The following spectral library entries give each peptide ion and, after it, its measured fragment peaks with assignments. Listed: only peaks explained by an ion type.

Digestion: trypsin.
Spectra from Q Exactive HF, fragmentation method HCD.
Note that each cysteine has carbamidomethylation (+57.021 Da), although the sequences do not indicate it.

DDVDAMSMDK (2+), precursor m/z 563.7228
(104.0532,21%) M immonium
(129.1024,20%) y(1)-H2O
(130.0863,15%) y(1)-NH3
(147.1128,25%) y(1)
(159.0766,10%) internal DA-CO
(187.0713,10%) internal DA
(187.1076,21%) internal DV-CO
(203.0666,56%) a(2)
(203.0850,6%) internal AM
(215.1024,20%) internal DV
(219.0797,7%) internal MS
(231.0611,85%) b(2)
(244.1296,10%) y(2)-H2O
(262.1398,47%) y(2)
(286.1393,9%) internal VDA
(290.1169,7%) internal AMS
(302.1358,6%) a(3)
(318.1123,12%) internal DAM
(330.1298,10%) b(3)
(334.1064,9%) internal SMD
(393.1798,21%) y(3)
(405.1436,13%) internal DAMS
(445.1591,6%) b(4)
(465.1484,7%) internal MSMD
(480.2118,47%) y(4)
(611.2533,28%) y(5)
(682.2888,47%) y(6)
(779.3031,5%) y(7)-H2O
(797.3163,100%) y(7)
(896.3850,21%) y(8)
Certainty: 99%

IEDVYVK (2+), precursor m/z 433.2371
(102.0555,16%) E immonium
(129.1025,34%) y(1)-H2O
(130.0865,31%) y(1)-NH3
(136.0758,100%) Y immonium
(147.1129,64%) y(1)
(187.1080,13%) internal DV-CO
(215.1041,23%) internal DV
(215.1391,84%) a(2)
(227.0654,4%) internal ED-H2O
(228.1704,6%) y(2)-H2O
(235.1435,20%) internal VY-CO
(243.1340,27%) b(2)
(245.0768,27%) internal ED
(246.1810,53%) y(2)
(263.1387,17%) internal VY
(326.1356,9%) internal EDV-H2O
(344.1452,60%) internal EDV
(358.1594,7%) b(3)
(378.1656,38%) internal DVY
(409.2443,40%) y(3)
(477.2345,5%) internal DVYV
(507.2080,23%) internal EDVY
(508.3124,28%) y(4)
(623.3397,54%) y(5)
(734.3678,12%) y(6)-H2O
(752.3815,81%) y(6)
Certainty: 99%

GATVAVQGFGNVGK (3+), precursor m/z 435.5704
(101.0715,82%) a(2)
(120.0812,100%) F immonium
(129.0662,31%) b(2)
(129.1025,29%) y(1)-H2O
(130.0866,24%) y(1)-NH3
(143.1182,19%) internal VA-CO
(147.1130,21%) y(1)
(171.1131,18%) internal VA
(172.0721,14%) internal GN
(173.1289,35%) internal TV-CO
(183.1129,7%) internal TV-H2O
(186.1241,10%) y(2)-H2O
(201.1237,27%) internal TV
(204.1346,36%) y(2)
(212.1030,19%) b(3)-H2O
(228.1350,4%) internal VQ
(230.1132,12%) b(3)
(254.1507,10%) internal ATV-H2O
(271.1409,4%) internal GNV
(272.1602,20%) internal ATV
(303.2022,16%) y(3)
(311.1714,21%) y(6)++
(319.1390,7%) internal FGN
(329.1822,5%) b(4)
(372.2247,6%) a(5)
(376.1603,5%) internal GFGN
(382.2091,25%) b(5)-H2O
(400.2197,12%) b(5)
(417.2465,6%) y(4)
(474.2676,37%) y(5)
(481.2773,18%) b(6)-H2O
(621.3370,10%) y(6)
(678.3582,34%) y(7)
(789.3908,13%) y(8)-NH3
(806.4204,4%) y(8)
Certainty: 99%

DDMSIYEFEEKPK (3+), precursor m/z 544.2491
(102.0555,31%) E immonium
(104.0533,70%) M immonium
(120.0809,49%) F immonium
(129.1025,45%) y(1)-H2O
(130.0864,11%) y(1)-NH3
(136.0759,100%) Y immonium
(147.1131,17%) y(1)
(203.0662,36%) a(2)
(231.0617,37%) b(2)
(242.1498,14%) y(4)-H2O++
(244.1660,33%) y(2)
(372.2612,11%) y(3)
(431.1232,11%) b(4)-H2O
(630.3488,15%) y(5)
(777.4138,23%) y(6)
(906.4569,20%) y(7)
(1069.5190,29%) y(8)
Certainty: 99%

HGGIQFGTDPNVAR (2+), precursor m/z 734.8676
(101.0714,7%) Q immonium
(110.0717,88%) H immonium
(167.0929,7%) a(2)
(175.1192,23%) y(1)
(195.0879,65%) b(2)
(234.0982,9%) b(3)-H2O
(252.1093,28%) b(3)
(337.1992,26%) a(4)
(365.1921,30%) b(4)
(493.2514,17%) b(5)
(539.2942,8%) y(5)-NH3
(556.3206,100%) y(5)
(640.3187,10%) b(6)
(697.3464,7%) b(7)
(725.8574,17%) prec-H2O++
(829.4081,23%) y(8)
(895.3960,9%) b(9)-H2O
(913.4119,22%) b(9)
(976.4793,23%) y(9)
(1104.5328,15%) y(10)
(1274.6489,10%) y(12)
(1275.6490,15%) y(12) isotope
(1331.6549,24%) y(13)
Certainty: 99%

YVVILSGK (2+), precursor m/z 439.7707
(129.1024,20%) y(1)-H2O
(130.0863,7%) y(1)-NH3
(136.0758,100%) Y immonium
(147.1129,13%) y(1)
(185.1643,9%) internal VI-CO
(186.1241,3%) y(2)-H2O
(199.1449,5%) internal VV
(201.1236,4%) internal LS
(204.1344,12%) y(2)
(213.1597,11%) internal VI
(235.1442,56%) a(2)
(263.1390,15%) b(2)
(291.1665,27%) y(3)
(312.2293,3%) internal VVI
(386.2396,3%) y(4)-H2O
(404.2499,17%) y(4)
(430.7668,3%) prec-H2O++
(517.3340,11%) y(5)
(616.4020,27%) y(6)
(715.4707,7%) y(7)
Certainty: 99%